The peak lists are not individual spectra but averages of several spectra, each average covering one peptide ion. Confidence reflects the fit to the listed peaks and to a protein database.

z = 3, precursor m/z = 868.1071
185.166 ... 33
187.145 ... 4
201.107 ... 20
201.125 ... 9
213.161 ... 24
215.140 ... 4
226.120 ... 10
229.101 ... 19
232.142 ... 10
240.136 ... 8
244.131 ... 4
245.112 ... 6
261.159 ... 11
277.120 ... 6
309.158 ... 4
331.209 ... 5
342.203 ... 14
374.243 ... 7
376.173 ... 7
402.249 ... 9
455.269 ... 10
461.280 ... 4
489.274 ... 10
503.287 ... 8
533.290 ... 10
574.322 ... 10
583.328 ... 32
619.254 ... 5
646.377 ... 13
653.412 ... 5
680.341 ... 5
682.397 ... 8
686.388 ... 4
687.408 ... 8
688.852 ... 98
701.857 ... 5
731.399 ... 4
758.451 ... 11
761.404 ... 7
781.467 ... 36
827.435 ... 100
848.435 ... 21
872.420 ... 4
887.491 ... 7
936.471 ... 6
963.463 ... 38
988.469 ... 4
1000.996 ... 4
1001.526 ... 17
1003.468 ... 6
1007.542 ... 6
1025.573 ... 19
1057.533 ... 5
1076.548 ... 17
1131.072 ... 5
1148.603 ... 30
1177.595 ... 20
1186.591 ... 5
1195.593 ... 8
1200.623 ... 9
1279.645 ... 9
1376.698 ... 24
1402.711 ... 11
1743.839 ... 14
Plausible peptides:
1. IVEFIEKPDEPQTLDSDLMAVGR, 99%
Mods: none; Elemental formula: C114H184N28O39S; Theoretical neutral mass: 2601.2996 Da; Matched intensity: 35%; Order not shown by the fragments: I1-V2, P8-E10, P11-Q12, G22-R23
Fragment matches:
  232.142 y2
  331.209 y3
  402.249 y4
  533.290 y5
  646.377 y6
  761.404 y7
  848.435 y8
  963.463 y9
  1076.548 y10
  1177.595 y11
  1402.711 y13
  701.857 y13 2+
  1743.839 y16
  872.420 y16 2+
  936.471 y17 2+
  1000.996 y18 2+
  1057.533 y19 2+
  1131.072 y20 2+
  1195.593 y21 2+
  213.161 b2
  342.203 b3
  489.274 b4
  731.399 b6
  1200.623 b10
  1186.591 y21-H2O 2+
  185.166 a2
  461.280 a4

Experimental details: Species sampled: Escherichia coli. Tandem mass spectra were obtained by HCD.